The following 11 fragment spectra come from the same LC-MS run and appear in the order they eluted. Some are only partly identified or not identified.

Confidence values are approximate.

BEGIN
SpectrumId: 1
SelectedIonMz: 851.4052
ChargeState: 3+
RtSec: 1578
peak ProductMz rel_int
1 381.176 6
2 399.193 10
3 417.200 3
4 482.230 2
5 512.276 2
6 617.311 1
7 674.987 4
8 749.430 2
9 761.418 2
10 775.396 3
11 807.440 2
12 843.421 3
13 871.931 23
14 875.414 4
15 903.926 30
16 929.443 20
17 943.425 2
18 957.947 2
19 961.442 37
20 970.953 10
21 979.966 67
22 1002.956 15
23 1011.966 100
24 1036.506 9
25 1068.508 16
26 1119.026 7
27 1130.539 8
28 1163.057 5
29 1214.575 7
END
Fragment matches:
mz,ion
775.396,y7
875.414,y16^2+
903.926,y17^2+
961.442,y18^2+
1011.966,y19^2+
1068.508,y20^2+
1119.026,y21^2+
417.200,b4
843.421,y16-CH4SO^2+
871.931,y17-CH4SO^2+
929.443,y18-CH4SO^2+
979.966,y19-CH4SO^2+
1002.956,y19-H2O^2+
1036.506,y20-CH4SO^2+
399.193,b4-H2O
512.276,b5-H2O
Likeliest peptide: LDSTITN(+0.98)GSNNTTGPM(+15.99)RPIESSSR [80%]; or LDSTITN(+0.98)GSNNTTGP(+15.99)MRPIESSSR [10%]
The doubt is over which residue is modified.

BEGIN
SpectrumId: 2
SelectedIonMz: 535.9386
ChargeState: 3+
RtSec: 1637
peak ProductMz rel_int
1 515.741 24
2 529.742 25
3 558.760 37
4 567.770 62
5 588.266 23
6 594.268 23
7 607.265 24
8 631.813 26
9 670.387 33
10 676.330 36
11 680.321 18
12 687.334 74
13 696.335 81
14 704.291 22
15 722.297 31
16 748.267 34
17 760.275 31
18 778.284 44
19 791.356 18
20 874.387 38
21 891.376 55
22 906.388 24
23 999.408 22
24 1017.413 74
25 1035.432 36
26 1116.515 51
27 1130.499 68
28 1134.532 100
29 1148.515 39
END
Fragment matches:
mz,ion
670.387,y6
1134.532,y10
567.770,y10^2+
631.813,y11^2+
696.335,y12^2+
1116.515,y10-H2O
558.760,y10-H2O^2+
687.334,y12-H2O^2+
Likeliest peptide: TIEKPVEDPSELPK plus an aluminium ion in place of three protons (+23.958 Da), site not determined [40%]

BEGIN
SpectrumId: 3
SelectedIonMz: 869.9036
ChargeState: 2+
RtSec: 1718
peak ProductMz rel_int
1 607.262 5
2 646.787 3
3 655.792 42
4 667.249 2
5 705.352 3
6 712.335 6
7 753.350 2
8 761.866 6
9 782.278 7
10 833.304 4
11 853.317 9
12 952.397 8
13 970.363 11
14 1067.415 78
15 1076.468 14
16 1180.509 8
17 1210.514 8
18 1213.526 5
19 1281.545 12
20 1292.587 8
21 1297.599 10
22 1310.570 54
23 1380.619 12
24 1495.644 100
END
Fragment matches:
mz,ion
1076.468,y9
1213.526,y10
607.262,y10^2+
1310.570,y11
655.792,y11^2+
712.335,y12^2+
1210.514,b10
1281.545,b11
1380.619,b12
1495.644,b13
646.787,y11-H2O^2+
782.278,internal PHC(+57.02)E(+14.02)ED
Likeliest peptide: SDILPHC(+57.02)E(+14.02)EDAVDPK [35%]; or SDILPHC(+57.02)EE(+14.02)DAVDPK [35%]; or SDILPHC(+57.02)EED(+14.02)AVDPK [15%]
The doubt is over which residue is modified.

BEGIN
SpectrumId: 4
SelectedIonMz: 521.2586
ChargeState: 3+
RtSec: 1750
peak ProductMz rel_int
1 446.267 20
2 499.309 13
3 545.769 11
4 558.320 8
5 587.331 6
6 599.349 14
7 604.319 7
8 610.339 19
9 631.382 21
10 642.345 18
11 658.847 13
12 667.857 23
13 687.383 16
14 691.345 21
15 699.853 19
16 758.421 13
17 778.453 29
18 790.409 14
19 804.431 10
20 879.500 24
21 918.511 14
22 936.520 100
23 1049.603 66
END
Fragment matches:
mz,ion
446.267,y4
631.382,y5
778.453,y6
879.500,y7
936.520,y8
1049.603,y9
642.345,y11^2+
699.853,y12^2+
918.511,y8-H2O
610.339,y11-CH4SO^2+
667.857,y12-CH4SO^2+
691.345,y12-NH3^2+
Likeliest peptide: YDSM(+15.99)LGTFK(+57.02)AEVK [75%]

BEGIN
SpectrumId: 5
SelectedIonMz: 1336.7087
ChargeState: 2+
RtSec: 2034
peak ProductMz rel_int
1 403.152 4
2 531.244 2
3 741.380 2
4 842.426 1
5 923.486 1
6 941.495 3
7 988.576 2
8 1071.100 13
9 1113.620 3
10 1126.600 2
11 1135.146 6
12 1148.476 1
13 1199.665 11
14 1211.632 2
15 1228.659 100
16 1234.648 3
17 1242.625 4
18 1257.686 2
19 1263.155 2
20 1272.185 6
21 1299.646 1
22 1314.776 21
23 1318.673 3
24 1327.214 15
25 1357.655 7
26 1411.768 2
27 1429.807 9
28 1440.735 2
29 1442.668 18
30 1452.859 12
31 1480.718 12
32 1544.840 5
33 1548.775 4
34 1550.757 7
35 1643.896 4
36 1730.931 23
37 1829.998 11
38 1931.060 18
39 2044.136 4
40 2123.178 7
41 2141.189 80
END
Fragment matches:
mz,ion
988.576,y10
1314.776,y13
1429.807,y14
1544.840,y15
1643.896,y16
1730.931,y17
1829.998,y18
1931.060,y19
2044.136,y20
2141.189,y21
1071.100,y21^2+
1135.146,y22^2+
1199.665,y23^2+
403.152,b4
531.244,b5
741.380,b7
842.426,b8
941.495,b9
1242.625,b12
1357.655,b13
1234.648,b24^2+
1263.155,b25^2+
2123.178,y21-H2O
923.486,b9-H2O
1327.214,precursor-H2O^2+
Likeliest peptide: TGDEKPITVSVDDGIRPTTTLASLGK picked at isotope +1 [90%]
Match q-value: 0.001 | Stretches of unproven order: T1-D3, G14-R16, P17-L24

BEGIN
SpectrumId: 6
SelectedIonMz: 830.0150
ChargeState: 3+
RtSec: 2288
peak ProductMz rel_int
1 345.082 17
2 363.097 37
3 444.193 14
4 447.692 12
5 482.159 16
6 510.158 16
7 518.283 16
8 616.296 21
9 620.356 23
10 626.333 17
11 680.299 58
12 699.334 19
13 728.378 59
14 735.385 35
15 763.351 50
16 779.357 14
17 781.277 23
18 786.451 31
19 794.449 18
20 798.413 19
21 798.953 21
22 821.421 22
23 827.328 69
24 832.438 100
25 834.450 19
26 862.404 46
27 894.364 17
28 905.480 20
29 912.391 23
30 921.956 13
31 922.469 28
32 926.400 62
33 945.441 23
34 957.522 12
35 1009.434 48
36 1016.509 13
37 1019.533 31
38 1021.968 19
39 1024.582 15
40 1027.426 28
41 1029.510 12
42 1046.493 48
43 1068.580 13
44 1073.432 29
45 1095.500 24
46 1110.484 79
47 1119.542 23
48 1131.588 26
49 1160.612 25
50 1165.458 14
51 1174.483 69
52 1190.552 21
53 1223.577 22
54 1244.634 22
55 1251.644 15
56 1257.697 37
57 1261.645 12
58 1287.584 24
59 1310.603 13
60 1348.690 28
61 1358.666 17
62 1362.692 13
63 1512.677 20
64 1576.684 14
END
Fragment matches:
mz,ion
827.328,y7
926.400,y8
1073.432,y9
1174.483,y10
1287.584,y11
1576.684,y14
363.097,b3
510.158,b4
912.391,b8
1009.434,y9-CH4SO
1110.484,y10-CH4SO
1223.577,y11-CH4SO
1310.603,y12-CH4SO
345.082,b3-H2O
781.277,b7-H2O
894.364,b8-H2O
Likeliest peptide: C(+57.02)SDFSTTIDSSLTM(+15.99)VM(+31.99)GDDMVK [20%]; or C(+57.02)SDFSTTIDSSLTM(+15.99)VMGDDM(+31.99)VK [20%]
The doubt is over which residue is modified.

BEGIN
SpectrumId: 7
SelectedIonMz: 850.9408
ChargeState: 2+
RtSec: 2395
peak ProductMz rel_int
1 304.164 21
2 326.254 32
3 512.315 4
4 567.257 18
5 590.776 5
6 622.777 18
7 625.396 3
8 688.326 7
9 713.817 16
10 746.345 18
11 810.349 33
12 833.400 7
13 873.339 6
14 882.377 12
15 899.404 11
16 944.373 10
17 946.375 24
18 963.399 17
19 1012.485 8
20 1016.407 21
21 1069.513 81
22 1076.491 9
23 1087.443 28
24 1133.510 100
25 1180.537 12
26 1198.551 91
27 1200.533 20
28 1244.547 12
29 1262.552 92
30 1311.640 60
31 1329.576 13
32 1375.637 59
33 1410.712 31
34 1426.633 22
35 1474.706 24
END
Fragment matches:
mz,ion
304.164,y2
810.349,y6
963.399,y7
1076.491,y8
1133.510,y9
567.257,y9^2+
1262.552,y10
1375.637,y11
688.326,y11^2+
1474.706,y12
625.396,b6
746.345,y6-CH4SO
899.404,y7-CH4SO
946.375,y7-NH3
1012.485,y8-CH4SO
1069.513,y9-CH4SO
1198.551,y10-CH4SO
1244.547,y10-H2O
622.777,y10-H2O^2+
1311.640,y11-CH4SO
1410.712,y12-CH4SO
Likeliest peptide: ILVIEGLH(+15.99)PM(+15.99)FDER [65%]; or ILVIEGLH(+15.99)P(+15.99)MFDER [5%]
The doubt is over which residue is modified.

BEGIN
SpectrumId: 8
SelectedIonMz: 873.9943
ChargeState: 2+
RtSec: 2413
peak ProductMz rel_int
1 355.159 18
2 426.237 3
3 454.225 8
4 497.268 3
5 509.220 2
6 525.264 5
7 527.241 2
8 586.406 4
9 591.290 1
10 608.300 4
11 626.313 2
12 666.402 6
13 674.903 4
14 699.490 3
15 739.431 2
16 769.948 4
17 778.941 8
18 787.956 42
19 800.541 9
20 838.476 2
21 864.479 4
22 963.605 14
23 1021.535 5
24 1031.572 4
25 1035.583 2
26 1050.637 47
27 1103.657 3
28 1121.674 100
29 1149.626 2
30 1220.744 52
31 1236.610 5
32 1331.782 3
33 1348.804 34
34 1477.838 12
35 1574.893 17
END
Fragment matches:
mz,ion
586.406,y4
699.490,y5
800.541,y6
963.605,y7
1050.637,y8
1121.674,y9
1220.744,y10
1348.804,y11
674.903,y11^2+
1477.838,y12
739.431,y12^2+
1574.893,y13
787.956,y13^2+
838.476,y14^2+
626.313,b6
1103.657,y9-H2O
1331.782,y11-NH3
778.941,y13-H2O^2+
608.300,b6-H2O
Likeliest peptide: ATPEQVASYTLK(+57.02)LLR [70%]

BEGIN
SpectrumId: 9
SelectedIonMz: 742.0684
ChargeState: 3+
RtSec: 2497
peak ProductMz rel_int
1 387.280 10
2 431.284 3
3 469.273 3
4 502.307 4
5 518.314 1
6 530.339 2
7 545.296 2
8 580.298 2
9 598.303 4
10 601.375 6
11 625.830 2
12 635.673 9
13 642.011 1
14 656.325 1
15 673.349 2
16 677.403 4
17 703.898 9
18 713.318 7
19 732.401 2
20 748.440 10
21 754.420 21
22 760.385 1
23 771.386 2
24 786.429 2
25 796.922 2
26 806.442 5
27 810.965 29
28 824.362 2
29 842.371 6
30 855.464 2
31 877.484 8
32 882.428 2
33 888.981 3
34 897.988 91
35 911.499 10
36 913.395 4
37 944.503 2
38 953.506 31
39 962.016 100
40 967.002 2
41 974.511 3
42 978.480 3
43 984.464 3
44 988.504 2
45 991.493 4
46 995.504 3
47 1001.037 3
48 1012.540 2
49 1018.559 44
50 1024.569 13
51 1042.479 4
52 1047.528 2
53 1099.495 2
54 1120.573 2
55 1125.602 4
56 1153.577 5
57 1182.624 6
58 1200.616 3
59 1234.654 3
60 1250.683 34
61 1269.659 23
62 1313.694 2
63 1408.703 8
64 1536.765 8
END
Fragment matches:
mz,ion
601.375,y5
748.440,y6
911.499,y7
1250.683,y10
703.898,y11^2+
754.420,y12^2+
810.965,y13^2+
897.988,y14^2+
962.016,y15^2+
1018.559,y16^2+
974.511,b8
1200.616,b10
1313.694,b11
888.981,y14-H2O^2+
953.506,y15-NH3^2+
Likeliest peptide: STIQC(+71.04)LTRPELYFVDVLR [90%]
Error: +5.0 ppm | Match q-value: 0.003 | Stretches of unproven order: S1-T2, P9-E10, V14-R18

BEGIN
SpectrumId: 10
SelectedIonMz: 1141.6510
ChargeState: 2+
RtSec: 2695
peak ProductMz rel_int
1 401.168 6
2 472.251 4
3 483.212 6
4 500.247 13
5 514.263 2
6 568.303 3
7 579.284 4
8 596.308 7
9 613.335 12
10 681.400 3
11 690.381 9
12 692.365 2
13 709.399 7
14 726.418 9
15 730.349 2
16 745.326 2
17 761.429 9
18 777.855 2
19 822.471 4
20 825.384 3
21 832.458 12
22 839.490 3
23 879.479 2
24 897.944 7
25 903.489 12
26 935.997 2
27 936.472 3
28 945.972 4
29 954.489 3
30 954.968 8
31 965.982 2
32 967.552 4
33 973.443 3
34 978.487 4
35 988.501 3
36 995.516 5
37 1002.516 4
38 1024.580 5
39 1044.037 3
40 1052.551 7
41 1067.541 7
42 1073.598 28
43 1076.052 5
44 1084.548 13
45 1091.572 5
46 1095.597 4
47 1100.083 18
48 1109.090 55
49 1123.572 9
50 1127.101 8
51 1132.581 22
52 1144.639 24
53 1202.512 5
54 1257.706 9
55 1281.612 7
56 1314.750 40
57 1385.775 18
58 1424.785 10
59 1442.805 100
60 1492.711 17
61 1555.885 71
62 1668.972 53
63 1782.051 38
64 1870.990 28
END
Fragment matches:
mz,ion
690.381,y6
761.429,y7
832.458,y8
903.489,y9
1073.598,y11
1144.639,y12
1257.706,y13
1314.750,y14
1385.775,y15
1442.805,y16
1555.885,y17
1668.972,y18
1782.051,y19
500.247,b5
613.335,b6
726.418,b7
839.490,b8
967.552,b10
1024.580,b11
1424.785,y16-H2O
483.212,b5-NH3
596.308,b6-NH3
709.399,b7-NH3
822.471,b8-NH3
472.251,a5
Likeliest peptide: NQTGVIIIGAGLAGLAAANQLTSK picked at isotope +1 [99%]
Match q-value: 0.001 | Stretches of unproven order: N1-V5, G14-L15, N19-K24

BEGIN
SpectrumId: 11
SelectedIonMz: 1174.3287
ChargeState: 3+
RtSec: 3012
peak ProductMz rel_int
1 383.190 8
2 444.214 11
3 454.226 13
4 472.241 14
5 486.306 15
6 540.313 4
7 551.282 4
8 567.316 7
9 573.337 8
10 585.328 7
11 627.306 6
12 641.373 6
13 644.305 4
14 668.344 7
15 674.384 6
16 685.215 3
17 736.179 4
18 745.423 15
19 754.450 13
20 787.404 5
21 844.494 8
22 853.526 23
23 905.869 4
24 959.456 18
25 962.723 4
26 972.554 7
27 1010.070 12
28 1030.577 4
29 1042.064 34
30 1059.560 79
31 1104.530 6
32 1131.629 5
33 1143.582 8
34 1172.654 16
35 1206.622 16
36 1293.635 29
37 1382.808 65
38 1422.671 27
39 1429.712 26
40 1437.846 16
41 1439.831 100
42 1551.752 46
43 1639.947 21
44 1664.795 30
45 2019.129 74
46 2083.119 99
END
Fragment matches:
mz,ion
486.306,y4
573.337,y5
674.384,y6
745.423,y7
844.494,y8
972.554,y9
1172.654,y11
1382.808,y13
1439.831,y14
1639.947,y16
2083.119,y20
1042.064,y20^2+
472.241,b5
585.328,b6
1437.846,b14
2019.129,y20-CH4SO
1010.070,y20-CH4SO^2+
383.190,b4-H2O
454.226,b5-H2O
567.316,b6-H2O
641.373,internal PLFSPV
Likeliest peptide: EASLAIPLFSPVLVPM(+15.99)AQSLGPLLSQVATSPTIR picked at isotope +1 [80%]; or EASLAIPLFSPVLVP(+15.99)MAQSLGPLLSQVATSPTIR picked at isotope +1 [10%]
The doubt is over which residue is modified.

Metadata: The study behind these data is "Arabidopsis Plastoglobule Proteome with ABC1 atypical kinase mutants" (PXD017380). Taxon: Arabidopsis thaliana. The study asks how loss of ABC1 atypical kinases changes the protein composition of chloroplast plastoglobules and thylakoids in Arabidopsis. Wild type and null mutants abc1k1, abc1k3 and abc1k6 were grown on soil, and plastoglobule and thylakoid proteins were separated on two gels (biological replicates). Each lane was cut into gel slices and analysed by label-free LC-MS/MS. Sample conditions: strain: Col-0; time: 2.5 weeks growth; medium: soil, 16 hour photoperiod. Protein digestion was performed with trypsin. The spectra were recorded on Q Exactive.